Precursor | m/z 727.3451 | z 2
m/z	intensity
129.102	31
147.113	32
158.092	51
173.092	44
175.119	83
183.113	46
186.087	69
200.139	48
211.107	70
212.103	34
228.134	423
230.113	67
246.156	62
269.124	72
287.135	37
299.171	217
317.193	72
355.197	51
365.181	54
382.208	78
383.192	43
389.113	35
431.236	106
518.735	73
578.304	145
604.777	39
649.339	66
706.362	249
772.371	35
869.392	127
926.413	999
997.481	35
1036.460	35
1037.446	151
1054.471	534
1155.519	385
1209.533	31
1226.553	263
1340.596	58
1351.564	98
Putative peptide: INATQGM(+31.99)GAFNAAR
How sure: 90%
Other candidates: n/a
Modifications: dioxidation on M7
Molecular formula: C59H96N20O21S
Theoretical neutral mass: 1452.6780 Da
Matched intensity: 90%
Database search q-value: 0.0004
Observed mass: 1452.676 Da
Order not fixed by the main ion series: none
Assigned peaks: y1 175.119, y2 246.156, y3 317.193, y4 431.236, y5 578.304, y6 649.339, y7 706.362, y8 869.392, y9 926.413, y10 1054.471, y11 1155.519, y12 1226.553, y13 1340.596, b2 228.134, b3 299.171, y1-NH3 158.092, y10-NH3 1037.446, y12-NH3 1209.533, y12-H2O^2+ 604.777, b2-NH3 211.107, b4-H2O 382.208, b4-NH3 383.192, a2 200.139, internal AT 173.092, internal NA 186.087, internal TQ-H2O 212.103, internal TQ 230.113, internal NAT-H2O 269.124, internal NAT 287.135

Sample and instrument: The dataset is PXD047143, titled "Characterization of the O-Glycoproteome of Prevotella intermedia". The sample was sourced from Prevotella intermedia ATCC 25611 = DSM 20706. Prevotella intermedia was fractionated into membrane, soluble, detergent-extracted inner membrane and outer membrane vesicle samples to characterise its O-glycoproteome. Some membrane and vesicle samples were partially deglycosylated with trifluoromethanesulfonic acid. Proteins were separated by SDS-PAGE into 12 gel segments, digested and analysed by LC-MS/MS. Sample details: strain: ATCC 25611. Digestion: trypsin. The measurements were made on Orbitrap Fusion Lumos.